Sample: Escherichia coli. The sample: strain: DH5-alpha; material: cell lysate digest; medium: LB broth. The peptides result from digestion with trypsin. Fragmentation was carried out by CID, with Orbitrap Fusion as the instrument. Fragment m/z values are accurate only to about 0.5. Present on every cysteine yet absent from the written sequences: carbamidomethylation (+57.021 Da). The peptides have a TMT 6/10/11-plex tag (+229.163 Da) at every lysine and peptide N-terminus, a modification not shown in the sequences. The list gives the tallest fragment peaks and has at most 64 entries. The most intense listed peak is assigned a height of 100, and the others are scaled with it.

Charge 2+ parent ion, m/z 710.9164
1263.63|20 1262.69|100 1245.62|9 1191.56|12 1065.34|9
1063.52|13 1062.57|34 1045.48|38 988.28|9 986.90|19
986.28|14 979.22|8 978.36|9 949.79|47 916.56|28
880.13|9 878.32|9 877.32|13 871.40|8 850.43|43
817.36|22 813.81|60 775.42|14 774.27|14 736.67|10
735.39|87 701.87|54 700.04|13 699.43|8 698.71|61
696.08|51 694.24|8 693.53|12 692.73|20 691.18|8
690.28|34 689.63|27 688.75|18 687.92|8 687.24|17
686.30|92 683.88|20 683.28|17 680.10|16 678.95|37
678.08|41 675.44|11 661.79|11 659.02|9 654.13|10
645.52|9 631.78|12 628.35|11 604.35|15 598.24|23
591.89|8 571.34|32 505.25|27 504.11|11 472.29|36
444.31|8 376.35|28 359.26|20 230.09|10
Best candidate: ELVDMVEK (confidence 99%)
PTMs: only the fixed ones; Chemical formula: C57[13C]8H111N11[15N]2O19S; Monoisotopic mass: 1419.8049 Da; Precursor error: +9.4 ppm; Explained intensity: 39%; Bonds covered: 7 of 7; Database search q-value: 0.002; From protein: Small ribosomal subunit protein uS9 (rpsI, P0A7X5); Location: 53-60; Taxon: Escherichia coli; Measured neutral mass: 1419.818 Da; Specificity: one end was not made by the enzyme; Order not fixed by the main ion series: none
Fragment ions: b1+ or y1-NH3+ = 359.26; y1+ = 376.35; a2+ = 444.31; b2+ = 472.29; y2+ = 505.25; b3+ = 571.34; y3+ = 604.35; b4+ = 686.30; b4+ iso1 = 687.24; prec-H2O++ = 701.87; y4+ = 735.39; b5+ = 817.36; y5+ = 850.43; b6+ = 916.56; b7+ = 1045.48; y7+ = 1062.57; y7+ iso1 = 1063.52